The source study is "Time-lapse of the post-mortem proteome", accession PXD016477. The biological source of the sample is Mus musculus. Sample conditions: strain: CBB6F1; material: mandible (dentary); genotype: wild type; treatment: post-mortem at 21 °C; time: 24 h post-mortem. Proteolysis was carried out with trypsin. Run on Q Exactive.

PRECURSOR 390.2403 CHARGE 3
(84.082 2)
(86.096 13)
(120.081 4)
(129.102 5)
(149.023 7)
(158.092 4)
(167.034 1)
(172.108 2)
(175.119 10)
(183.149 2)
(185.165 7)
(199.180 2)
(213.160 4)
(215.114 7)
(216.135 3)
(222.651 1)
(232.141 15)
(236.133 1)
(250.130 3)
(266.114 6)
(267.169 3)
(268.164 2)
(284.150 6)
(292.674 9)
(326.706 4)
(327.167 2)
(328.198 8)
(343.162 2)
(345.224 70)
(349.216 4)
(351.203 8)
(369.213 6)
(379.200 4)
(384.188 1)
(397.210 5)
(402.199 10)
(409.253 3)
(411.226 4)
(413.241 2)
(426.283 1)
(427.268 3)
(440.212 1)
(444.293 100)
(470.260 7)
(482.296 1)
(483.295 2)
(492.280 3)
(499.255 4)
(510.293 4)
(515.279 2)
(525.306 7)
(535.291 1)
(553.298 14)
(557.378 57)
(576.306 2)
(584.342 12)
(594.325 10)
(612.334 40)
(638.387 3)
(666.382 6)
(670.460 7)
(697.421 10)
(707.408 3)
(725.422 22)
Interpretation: SKEGPLLVLGR
Confidence: 99%
Lower-ranked matches: none in contention
Modifications: none
Monoisotopic mass: 1167.6976 Da
Precursor error: +1.3 ppm
Matched intensity: 76%
Backbone bonds with an ion: 8 of 10
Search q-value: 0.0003
Protein: Peptidyl-glycine alpha-amidating monooxygenase (Pam, P97467)
Organism: Mus musculus
Observed mass: 1167.699 Da
Order taken from the database: S1-K2, E3-G4
What each peak is: 175.12 (y1), 232.14 (y2), 345.22 (y3), 444.29 (y4), 222.65 (y4++), 557.38 (y5), 670.46 (y6), 216.14 (b2), 402.20 (b4), 499.26 (b5), 250.13 (b5++), 612.33 (b6), 725.42 (b7), 158.09 (y1-NH3), 215.11 (y2-NH3), 328.20 (y3-NH3), 426.28 (y4-H2O), 427.27 (y4-NH3), 327.17 (b3-H2O), 384.19 (b4-H2O), 594.33 (b6-H2O), 707.41 (b7-H2O), 584.34 (a6), 697.42 (a7), 185.17 (internal LV-CO), 213.16 (internal LV), 268.16 (internal GPL), 397.21 (internal EGPL), 84.08 (imm. K-NH3), 86.10 (imm. L/I)